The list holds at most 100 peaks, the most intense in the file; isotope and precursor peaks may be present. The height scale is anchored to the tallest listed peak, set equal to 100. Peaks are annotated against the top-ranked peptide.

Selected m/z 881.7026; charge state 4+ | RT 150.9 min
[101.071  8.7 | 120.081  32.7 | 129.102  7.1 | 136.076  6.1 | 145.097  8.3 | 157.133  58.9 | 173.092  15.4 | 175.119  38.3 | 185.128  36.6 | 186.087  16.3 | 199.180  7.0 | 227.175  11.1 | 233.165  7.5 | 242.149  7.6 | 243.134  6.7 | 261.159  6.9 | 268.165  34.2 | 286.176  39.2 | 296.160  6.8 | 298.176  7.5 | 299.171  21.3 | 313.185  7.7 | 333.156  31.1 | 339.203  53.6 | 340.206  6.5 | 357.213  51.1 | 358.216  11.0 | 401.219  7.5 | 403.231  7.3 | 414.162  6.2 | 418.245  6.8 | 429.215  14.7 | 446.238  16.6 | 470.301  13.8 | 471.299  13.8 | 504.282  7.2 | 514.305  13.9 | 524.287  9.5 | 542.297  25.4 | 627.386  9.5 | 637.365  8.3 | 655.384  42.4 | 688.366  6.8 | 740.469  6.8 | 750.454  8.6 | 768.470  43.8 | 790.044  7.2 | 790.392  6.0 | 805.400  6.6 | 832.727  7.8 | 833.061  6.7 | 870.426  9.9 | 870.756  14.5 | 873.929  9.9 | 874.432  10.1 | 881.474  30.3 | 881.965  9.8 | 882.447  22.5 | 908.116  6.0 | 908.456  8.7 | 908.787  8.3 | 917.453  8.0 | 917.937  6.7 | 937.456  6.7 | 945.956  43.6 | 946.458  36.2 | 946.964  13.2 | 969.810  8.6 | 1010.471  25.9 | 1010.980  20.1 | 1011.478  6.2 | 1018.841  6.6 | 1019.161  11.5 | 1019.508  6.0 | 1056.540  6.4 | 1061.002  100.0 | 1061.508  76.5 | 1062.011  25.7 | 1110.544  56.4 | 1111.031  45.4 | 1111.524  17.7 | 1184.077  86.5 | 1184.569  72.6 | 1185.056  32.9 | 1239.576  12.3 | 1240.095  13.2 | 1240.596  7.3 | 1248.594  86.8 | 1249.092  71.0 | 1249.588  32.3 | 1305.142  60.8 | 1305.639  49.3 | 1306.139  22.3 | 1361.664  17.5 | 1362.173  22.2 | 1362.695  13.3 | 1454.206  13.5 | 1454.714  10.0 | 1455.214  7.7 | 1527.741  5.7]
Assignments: 175.119 y1 +R, 403.231 y3 +LD, 805.400 y13^2, 873.929 y14^2 +H, 917.453 y15^2 +S, 945.956 y16^2 +G, 1010.471 y17^2 +E, 1061.002 y18^2 +T, 1110.544 y19^2 +V, 1184.077 y20^2 +F, 1248.594 y21^2 +E, 832.727 y21^3, 1305.142 y22^2 +L, 870.426 y22^3, 1361.664 y23^2 +L, 908.116 y23^3, 1454.206 y25^2 +GQ, 969.810 y25^3, 1527.741 y26^2 +F, 1018.841 y26^3, 1056.540 y27^3 +I, 185.128 b2 +AI, 286.176 b3 +T, 357.213 b4 +A, 470.301 b5 +I, 937.456 y16-NH3^2, 1239.576 y21-H2O^2, 1240.095 y21-NH3^2, 268.165 b3-H2O, 339.203 b4-H2O, 157.133 a2, 145.097 TA-CO internal, 173.092 TA internal, 186.087 GQ internal, 199.180 LL-CO internal, 227.175 LL internal, 233.165 IF-CO internal, 242.149 QL internal, 243.134 LE internal, 261.159 IF internal, 299.171 GQL internal, 333.156 FGQ internal, 446.238 IFGQ internal, 101.071 Q immonium, 120.081 F immonium, 136.076 Y immonium, 340.206 b4-H2O 13C, 358.216 b4 13C, 833.061 y21^3 13C, 870.756 y22^3 13C, 874.432 y14^2 13C, 908.456 y23^3 13C, 908.787 y23^3 13C2, 946.458 y16^2 13C, 946.964 y16^2 13C2, 1010.980 y17^2 13C, 1011.478 y17^2 13C2, 1061.508 y18^2 13C, 1062.011 y18^2 13C2, 1184.569 y20^2 13C, 1240.596 y21-NH3^2 13C, 1249.092 y21^2 13C, 1249.588 y21^2 13C2, 1305.639 y22^2 13C, 1306.139 y22^2 13C2, 1362.173 y23^2 13C, 1454.714 y25^2 13C, 1455.214 y25^2 13C2
Peptide matches: {"AITAIFGQLLEFVTEGSHFVEATYRNPELDR": 0.99}
Monoisotopic mass: 3522.7783 Da
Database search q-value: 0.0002
Source protein: Mitofusin-1 (Mfn1, Q811U4)
Residues: 17-47
Species: Mus musculus

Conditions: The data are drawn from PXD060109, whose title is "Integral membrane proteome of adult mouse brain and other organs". Sample organism: Mus musculus. Recorded for this sample: genotype: wild type; material: heart; extract: integral membrane fraction (carbonate-extracted); time: adult. Enzymatic digestion was performed using trypsin.